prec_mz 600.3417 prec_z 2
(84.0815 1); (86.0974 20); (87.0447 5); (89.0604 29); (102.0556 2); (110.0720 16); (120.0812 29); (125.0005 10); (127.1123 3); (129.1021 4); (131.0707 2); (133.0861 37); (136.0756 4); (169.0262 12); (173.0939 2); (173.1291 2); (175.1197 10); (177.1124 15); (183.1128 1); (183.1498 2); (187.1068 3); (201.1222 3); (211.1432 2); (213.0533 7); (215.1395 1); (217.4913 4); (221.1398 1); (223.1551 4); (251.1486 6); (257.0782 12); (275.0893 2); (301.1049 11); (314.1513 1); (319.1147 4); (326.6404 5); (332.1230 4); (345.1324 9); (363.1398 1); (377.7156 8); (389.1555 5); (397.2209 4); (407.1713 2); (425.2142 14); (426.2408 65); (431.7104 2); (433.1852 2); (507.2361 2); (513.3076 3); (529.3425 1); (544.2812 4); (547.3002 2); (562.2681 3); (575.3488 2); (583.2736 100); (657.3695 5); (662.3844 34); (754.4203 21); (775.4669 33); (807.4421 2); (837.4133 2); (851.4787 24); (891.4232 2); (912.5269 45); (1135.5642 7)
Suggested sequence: SSIHLSSLISR [0.98]
Modifications: none
Elemental formula: C51H90N16O17
Calculated monoisotopic mass: 1198.6670 Da
Bonds covered: 6 of 10
Protein match: Cysteine-rich protein 2-binding protein (KAT14, Q9H8E8)
Position in protein: 3-13
Neutral mass: 1198.669 Da
Explained peaks: 86.10: imm L/I; 110.07: imm H; 175.12: y1; 397.22: a4; 425.21: b4; 513.31: y9²⁺; 575.35: y5; 662.38: y6; 775.47: y7; 807.44: b8-H2O; 912.53: y8
Probably co-isolated: DSFPPLGNTPR/2 at m/z 600.81, with 544.28: y5; 657.37: y6; 754.42: y7; 851.48: y8

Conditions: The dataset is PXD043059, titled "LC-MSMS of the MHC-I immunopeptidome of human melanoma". Sample species: Homo sapiens. Measurement was carried out with no protease digestion. Note that the instrument was orbitrap.